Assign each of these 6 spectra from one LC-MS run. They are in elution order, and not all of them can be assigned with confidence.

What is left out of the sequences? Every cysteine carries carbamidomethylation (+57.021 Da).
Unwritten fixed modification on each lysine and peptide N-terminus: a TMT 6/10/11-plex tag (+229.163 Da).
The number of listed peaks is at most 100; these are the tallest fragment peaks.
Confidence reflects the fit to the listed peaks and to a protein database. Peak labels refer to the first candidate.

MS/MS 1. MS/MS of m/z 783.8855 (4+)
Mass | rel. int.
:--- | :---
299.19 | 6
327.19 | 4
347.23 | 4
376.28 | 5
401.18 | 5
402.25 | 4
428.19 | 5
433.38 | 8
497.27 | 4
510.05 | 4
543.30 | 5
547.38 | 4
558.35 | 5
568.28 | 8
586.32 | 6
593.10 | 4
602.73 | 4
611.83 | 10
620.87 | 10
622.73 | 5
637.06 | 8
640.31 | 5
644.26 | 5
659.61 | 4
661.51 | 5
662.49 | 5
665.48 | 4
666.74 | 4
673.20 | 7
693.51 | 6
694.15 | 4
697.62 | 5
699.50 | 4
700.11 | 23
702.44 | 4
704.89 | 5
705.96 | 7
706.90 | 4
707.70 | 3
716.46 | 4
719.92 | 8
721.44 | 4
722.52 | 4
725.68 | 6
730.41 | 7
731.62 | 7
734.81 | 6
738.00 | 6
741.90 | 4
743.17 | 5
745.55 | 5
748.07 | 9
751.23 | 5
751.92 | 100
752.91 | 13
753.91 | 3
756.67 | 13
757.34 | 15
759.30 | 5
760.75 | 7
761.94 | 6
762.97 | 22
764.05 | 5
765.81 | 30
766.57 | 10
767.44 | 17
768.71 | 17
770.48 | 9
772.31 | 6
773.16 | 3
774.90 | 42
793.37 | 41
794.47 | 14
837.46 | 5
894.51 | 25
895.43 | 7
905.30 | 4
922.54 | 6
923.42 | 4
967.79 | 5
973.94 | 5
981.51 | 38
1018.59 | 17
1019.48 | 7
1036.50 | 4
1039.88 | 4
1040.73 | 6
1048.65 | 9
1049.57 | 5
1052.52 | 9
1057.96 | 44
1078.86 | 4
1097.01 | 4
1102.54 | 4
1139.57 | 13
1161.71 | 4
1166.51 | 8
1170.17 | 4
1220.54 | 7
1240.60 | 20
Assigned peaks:
ion	m/z
y1	376.28
y2	433.38
y3	547.38
y4	661.51
y7	922.54
y13^2	757.34
y16^2	894.51
y20^2	1057.96
b5	793.37
b7 or y8-NH3	1018.59
b5 iso1	794.47
y7 iso1	923.42
Call: TCSSQPQPAGTSTSTSTSTISSSNNGK with an M+1 precursor (confident, 98%)
Modifications: only the fixed ones
Chemical formula: C119[13C]8H213N35[15N]2O52S

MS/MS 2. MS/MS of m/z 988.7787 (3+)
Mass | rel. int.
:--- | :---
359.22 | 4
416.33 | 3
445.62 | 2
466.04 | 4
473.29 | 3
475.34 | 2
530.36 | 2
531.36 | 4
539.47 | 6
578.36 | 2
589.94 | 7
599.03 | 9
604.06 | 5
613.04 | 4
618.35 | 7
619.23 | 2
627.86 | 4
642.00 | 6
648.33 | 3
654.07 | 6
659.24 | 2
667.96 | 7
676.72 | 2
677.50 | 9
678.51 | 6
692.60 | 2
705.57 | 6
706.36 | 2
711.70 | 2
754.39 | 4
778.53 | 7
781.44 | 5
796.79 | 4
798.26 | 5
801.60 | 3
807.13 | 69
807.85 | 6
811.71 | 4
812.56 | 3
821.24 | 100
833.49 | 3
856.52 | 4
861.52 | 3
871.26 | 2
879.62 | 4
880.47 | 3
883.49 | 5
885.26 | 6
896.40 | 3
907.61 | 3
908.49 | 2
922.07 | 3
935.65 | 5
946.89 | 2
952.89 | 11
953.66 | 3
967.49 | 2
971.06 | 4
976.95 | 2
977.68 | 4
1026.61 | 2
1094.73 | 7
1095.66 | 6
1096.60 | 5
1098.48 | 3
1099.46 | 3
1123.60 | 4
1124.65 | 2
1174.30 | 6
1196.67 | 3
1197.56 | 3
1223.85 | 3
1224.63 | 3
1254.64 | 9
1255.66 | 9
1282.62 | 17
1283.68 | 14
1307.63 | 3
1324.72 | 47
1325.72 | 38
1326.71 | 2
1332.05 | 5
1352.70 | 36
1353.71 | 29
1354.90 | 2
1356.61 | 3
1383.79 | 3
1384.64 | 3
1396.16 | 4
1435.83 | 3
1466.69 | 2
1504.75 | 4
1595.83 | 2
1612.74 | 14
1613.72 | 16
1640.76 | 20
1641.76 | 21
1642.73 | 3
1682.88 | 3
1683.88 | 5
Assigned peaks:
ion	m/z
y3	416.33
y4	531.36
y5	618.35
y6	781.44
y7	896.40
y9	1098.48
y11	1282.62
y12	1383.79
y14	1640.76
y14^2	821.24
y16^2	935.65
b4	578.36
b5	677.50
b6	778.53
b7	879.62
b10	1196.67
b10^2	599.03
b14	1682.88
b3-H2O	473.29
b7-H2O	861.52
b11 or y24^2	1324.72
y5 iso1	619.23
b7 iso1	880.47
b10 iso1	1197.56
y11 iso1	1283.68
y14 iso1	1641.76
Call: SSSSVTTSETQPCTPSSS[Formyl]DYSDLQR (tentative, 55%); alternatively SSSSVTTSETQPCTPSS[Formyl]SDYSDLQR (doubtful, 25%); alternatively anything else (doubtful, 20%)

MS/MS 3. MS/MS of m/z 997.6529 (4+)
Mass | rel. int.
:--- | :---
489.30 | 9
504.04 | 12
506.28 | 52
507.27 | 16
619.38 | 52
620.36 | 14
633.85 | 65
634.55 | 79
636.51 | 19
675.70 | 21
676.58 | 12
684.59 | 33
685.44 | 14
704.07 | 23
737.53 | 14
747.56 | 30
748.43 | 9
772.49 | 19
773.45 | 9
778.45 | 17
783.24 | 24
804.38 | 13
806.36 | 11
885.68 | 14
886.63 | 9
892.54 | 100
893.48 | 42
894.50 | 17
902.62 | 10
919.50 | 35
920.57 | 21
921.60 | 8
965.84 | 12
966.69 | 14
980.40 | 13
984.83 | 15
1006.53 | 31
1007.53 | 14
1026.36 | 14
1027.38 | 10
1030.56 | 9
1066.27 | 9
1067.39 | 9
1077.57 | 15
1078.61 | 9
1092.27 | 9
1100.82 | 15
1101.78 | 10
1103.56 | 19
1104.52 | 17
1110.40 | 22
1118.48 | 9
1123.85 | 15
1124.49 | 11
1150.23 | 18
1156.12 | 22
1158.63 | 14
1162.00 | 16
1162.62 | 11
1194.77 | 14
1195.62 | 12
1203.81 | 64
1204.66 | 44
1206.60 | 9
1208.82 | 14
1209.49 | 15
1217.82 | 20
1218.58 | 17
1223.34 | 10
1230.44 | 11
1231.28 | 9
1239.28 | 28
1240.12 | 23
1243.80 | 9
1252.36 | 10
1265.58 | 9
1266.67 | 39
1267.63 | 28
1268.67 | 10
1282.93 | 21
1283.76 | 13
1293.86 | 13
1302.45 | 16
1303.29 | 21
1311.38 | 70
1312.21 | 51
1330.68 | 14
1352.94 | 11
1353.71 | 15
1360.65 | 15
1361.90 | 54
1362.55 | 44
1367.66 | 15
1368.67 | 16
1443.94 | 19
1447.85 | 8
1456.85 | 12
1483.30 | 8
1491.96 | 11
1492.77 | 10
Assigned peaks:
ion	m/z
y4	506.28
y5	619.38
y6	747.56
y7	804.38
y8	919.50
y9	1006.53
y10	1077.57
y11	1206.60
y19^2	1066.27
y21^2	1203.81
y22^2	1239.28
y24^2	1311.38
y25^2	1361.90
b4	778.45
b5	892.54
b7	1103.56
b8	1266.67
b9	1367.66
b19^2	1217.82
b2 or y4-NH3	489.30
y4 iso1	507.27
y5 iso1	620.36
y6 iso1	748.43
b5 iso1	893.48
y8 iso1	920.57
y9 iso1	1007.53
y10 iso1	1078.61
b8 iso1	1267.63
b9 iso1	1368.67
Call: VCECNPNYTGSACDCSLDTSTCEASN[Deamidated]GQICNGR (fairly confident, 90%)
Modifications: deamidation on N26
Chemical formula: C150[13C]4H244N47[15N]O64S6

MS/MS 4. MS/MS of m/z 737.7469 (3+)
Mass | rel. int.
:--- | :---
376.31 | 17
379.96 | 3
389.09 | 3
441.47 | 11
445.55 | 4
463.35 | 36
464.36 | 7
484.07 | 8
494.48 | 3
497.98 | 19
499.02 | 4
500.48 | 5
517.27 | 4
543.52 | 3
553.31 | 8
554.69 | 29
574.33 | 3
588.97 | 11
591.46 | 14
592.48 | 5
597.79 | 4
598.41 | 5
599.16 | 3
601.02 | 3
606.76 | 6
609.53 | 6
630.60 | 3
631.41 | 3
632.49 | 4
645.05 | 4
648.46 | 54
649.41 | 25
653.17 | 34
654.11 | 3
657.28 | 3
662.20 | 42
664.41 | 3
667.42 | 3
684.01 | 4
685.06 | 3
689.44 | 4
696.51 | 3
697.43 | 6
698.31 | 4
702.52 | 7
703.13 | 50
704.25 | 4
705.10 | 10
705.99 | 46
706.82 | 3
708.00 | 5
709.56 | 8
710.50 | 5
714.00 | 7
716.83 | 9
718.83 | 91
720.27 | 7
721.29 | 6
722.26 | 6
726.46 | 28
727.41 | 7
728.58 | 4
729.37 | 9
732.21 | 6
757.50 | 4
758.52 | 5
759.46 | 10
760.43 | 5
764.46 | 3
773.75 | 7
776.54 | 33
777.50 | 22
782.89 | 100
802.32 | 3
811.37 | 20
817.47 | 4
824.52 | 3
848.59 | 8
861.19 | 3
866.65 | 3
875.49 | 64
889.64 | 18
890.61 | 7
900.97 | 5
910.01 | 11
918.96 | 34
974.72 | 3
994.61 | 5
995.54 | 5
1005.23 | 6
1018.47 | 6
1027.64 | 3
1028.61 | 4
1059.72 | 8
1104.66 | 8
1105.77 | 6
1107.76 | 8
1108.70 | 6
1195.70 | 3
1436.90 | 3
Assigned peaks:
ion	m/z
y1	376.31
y2	463.35
y3	591.46
y4	648.46
y5	776.54
y6	889.64
y8	1104.66
b4	696.51
b5	824.52
b6^2	441.47
b7	994.61
b7^2	497.98
b8	1107.76
b8^2	554.69
b10^2	662.20
b11^2	718.83
b12^2	782.89
b13^2	811.37
b15^2	918.96
y5-NH3	759.46
b9-H2O^2	588.97
b10-H2O^2	653.17
b11-H2O^2	709.56
y3 iso1	592.48
y4 iso1	649.41
y5-NH3 iso1	760.43
y6 iso1	890.61
y8 iso1	1105.77
b8 iso1	1108.70
Call: HNQSQGLLSQLQGQSK (confident, 99%)
Modifications: only the fixed ones
Chemical formula: C88[13C]8H161N27[15N]2O30

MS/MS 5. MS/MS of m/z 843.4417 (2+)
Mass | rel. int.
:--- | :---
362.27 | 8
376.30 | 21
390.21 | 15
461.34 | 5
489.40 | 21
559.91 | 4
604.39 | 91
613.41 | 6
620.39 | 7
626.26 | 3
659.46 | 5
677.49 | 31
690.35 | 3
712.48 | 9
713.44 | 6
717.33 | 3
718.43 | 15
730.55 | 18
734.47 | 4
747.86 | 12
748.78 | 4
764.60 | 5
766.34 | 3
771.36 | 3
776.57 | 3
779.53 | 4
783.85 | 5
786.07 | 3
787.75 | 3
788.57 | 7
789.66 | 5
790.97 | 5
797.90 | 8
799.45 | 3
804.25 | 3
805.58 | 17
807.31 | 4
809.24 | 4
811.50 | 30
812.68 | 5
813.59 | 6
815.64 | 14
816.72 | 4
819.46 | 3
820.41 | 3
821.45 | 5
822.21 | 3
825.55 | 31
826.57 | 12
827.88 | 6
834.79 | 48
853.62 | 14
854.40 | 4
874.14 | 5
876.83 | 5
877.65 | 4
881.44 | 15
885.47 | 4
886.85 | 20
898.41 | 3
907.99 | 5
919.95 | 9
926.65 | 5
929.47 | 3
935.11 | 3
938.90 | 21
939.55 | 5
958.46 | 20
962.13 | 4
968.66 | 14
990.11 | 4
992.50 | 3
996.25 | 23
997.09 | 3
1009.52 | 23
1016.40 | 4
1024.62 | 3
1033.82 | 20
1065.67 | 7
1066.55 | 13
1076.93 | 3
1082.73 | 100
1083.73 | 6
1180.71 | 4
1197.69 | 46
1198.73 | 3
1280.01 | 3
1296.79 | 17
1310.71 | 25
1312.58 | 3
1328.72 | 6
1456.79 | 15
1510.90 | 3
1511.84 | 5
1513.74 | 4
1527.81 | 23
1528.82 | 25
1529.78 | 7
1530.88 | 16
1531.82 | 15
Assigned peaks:
ion	m/z
y1	376.30
y3	620.39
y4	677.49
y5	805.58
y6	968.66
y7	1082.73
y8	1197.69
y9	1296.79
b1	390.21
b3	604.39
b4	718.43
b5	881.44
b6	1009.52
b7	1066.55
b9	1310.71
y4-H2O	659.46
y5-NH3	788.57
y7-NH3	1065.67
b6-NH3	992.50
a1	362.27
a2	461.34
a4	690.35
b2 or y2	489.40
precursor-H2O^2	834.79
y5-NH3 iso1	789.66
y7 iso1	1083.73
y8 iso1	1198.73
Call: CVN[Deamidated]NYQGMLK (fairly confident, 95%)
Modifications: deamidation on N3
Chemical formula: C67[13C]8H122N16[15N]2O21S2

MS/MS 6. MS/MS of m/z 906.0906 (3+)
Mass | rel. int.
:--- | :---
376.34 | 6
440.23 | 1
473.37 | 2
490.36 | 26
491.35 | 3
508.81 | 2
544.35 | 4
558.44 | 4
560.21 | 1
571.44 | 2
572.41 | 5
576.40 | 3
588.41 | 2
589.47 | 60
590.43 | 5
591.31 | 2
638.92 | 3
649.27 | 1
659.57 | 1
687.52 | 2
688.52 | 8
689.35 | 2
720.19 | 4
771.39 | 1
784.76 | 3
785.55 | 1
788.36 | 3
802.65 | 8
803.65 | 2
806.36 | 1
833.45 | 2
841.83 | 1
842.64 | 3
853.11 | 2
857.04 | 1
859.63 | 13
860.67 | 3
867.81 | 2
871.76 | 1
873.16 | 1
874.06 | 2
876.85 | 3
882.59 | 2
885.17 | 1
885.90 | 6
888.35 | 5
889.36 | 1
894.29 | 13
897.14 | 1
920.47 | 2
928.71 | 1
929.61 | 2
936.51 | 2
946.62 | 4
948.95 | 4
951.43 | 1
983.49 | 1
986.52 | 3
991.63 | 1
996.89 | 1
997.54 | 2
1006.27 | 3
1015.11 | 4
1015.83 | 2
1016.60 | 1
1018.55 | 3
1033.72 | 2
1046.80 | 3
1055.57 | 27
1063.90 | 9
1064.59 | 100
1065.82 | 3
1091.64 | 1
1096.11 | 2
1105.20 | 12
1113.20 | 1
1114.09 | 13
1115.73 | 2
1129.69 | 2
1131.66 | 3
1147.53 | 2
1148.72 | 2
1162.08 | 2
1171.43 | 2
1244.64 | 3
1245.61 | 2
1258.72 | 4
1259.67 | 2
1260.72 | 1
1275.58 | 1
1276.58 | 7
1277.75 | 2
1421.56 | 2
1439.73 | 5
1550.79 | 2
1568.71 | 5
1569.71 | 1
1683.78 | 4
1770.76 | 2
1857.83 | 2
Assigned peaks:
ion	m/z
y1	376.34
y2	490.36
y3	589.47
y4	688.52
y5	802.65
y6	859.63
y7	946.62
y8	1033.72
y9	1148.72
b2	576.40
b4	788.36
b6	1018.55
b8	1276.58
b9	1439.73
b10	1568.71
b11	1683.78
b12	1770.76
b12^2	885.90
b13	1857.83
b15^2	1015.11
b16^2	1064.59
b17^2	1114.09
y2-NH3	473.37
y3-H2O	571.44
y3-NH3	572.41
y9-NH3	1131.66
b2-H2O	558.44
b11-H2O^2	833.45
b13-H2O^2	920.47
b14-H2O^2	948.95
b16-H2O^2	1055.57
b17-H2O^2	1105.20
y2 iso1	491.35
y3 iso1	590.43
y4 iso1	689.35
y5 iso1	803.65
y6 iso1	860.67
b10 iso1	1569.71
Call: W[Dioxidation]QPDTEEEYEDSSGNVVNK (leaning, 80%); alternatively anything else (doubtful, 20%)

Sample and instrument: Sample source (organism): Homo sapiens. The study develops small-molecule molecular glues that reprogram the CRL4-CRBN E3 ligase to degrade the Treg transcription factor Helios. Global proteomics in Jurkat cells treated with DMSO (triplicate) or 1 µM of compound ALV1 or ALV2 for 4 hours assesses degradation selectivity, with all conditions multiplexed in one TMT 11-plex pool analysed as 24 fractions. The peptides come from proteins digested with trypsin. Tandem mass spectra were obtained on Orbitrap Fusion Lumos by means of CID fragmentation. Fragment m/z values are accurate only to about 0.5.